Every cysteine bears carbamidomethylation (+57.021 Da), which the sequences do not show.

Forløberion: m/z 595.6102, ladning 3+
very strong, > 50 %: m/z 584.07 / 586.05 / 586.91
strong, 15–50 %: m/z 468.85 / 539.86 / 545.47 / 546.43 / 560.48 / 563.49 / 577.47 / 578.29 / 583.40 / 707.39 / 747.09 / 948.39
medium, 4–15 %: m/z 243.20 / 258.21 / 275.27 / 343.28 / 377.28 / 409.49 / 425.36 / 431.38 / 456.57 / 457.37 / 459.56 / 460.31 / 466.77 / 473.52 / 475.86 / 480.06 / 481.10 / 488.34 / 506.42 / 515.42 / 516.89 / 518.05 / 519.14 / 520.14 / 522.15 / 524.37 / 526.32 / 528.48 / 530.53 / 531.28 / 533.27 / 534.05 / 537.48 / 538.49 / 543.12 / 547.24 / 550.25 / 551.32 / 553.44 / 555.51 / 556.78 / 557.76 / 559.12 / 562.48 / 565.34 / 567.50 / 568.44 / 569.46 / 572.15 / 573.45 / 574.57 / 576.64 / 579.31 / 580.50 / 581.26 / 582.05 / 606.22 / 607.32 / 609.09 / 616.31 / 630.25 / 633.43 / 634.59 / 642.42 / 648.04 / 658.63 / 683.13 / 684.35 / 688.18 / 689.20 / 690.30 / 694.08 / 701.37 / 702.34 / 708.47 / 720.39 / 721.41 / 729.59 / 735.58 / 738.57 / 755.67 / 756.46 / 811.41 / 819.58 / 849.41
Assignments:
ion	m/z
y2	275.27
y4	519.14
y5	606.22
y6	707.39
y8^2	468.85
b4	550.25
b6	720.39
b7	849.41
b8^2	475.86
b9^2	539.86
y6 13C	708.47
b6 13C	721.41
Interpretation: YKEEGLETQTSEDQK
Certainty: confident
Elemental formula: C74H117N19O32; Calculated mass: 1783.8112 Da; Precursor error: -1.4 ppm; Share of listed intensity explained: 13%; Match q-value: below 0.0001; Order not shown by the fragments: Y1-E4, G5-L6, E12-D13, Q14-K15

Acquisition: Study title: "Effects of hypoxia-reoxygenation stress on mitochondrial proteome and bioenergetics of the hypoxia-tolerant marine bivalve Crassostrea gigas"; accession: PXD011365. Sample source (organism): Magallana gigas. Conditions of this sample: material: gill mitochondria; extract: phosphoprotein-enriched mitochondrial proteins. The enzyme used for digestion was trypsin. MS2 resolution: low (0.5 m/z tolerance).